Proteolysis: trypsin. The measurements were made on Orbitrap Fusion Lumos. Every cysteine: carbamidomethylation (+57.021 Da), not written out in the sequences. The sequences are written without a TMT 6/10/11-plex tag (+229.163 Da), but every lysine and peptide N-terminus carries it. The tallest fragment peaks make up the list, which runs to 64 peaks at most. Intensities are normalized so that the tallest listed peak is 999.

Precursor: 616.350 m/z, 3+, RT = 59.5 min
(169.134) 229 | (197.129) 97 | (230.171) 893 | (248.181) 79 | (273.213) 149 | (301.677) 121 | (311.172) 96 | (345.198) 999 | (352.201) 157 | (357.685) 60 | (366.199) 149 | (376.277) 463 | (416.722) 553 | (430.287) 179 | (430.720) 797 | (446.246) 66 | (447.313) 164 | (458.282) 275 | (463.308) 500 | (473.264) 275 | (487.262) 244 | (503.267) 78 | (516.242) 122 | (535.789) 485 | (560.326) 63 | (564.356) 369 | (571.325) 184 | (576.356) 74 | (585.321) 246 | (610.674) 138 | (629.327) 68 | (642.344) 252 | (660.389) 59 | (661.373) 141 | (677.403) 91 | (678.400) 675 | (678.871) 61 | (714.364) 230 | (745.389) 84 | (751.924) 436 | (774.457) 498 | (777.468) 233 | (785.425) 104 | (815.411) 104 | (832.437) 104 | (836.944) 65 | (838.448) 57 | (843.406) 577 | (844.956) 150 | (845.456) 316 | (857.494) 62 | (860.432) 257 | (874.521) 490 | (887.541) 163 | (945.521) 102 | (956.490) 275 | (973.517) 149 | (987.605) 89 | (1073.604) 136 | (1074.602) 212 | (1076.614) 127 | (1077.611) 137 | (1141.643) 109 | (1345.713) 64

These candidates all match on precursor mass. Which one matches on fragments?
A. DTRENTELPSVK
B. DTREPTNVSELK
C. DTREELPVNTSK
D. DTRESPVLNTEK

C

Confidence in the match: very strong, 99%
What each peak is: b1 = 345.198; tag ion = 230.171; b5 2+ = 430.720; y4 = 678.400; b5-NH3 = 843.406; y2 = 463.308; y6 = 874.521; b7 2+ = 535.789; y1 = 376.277; y11 2+ = 751.924; y3 = 564.356; b6-NH3 = 956.490; b5 = 860.432; b9 2+ = 642.344; b8 2+ = 585.321; b6 2+ = 487.262; y5 = 777.468; b4-NH3 = 714.364; internal PV-CO = 169.134; b6 = 973.517; b4 2+ = 366.199; y4-NH3 = 661.373; parent-NH3 3+ = 610.674; internal TREE = 516.242; b3 2+ = 301.677; a5 = 832.437; a6 = 945.521; internal PV = 197.129; internal PVN = 311.172; y7 = 987.605; b2 = 446.246; y6-NH3 = 857.494; b4-NH3 2+ = 357.685; y4-H2O = 660.389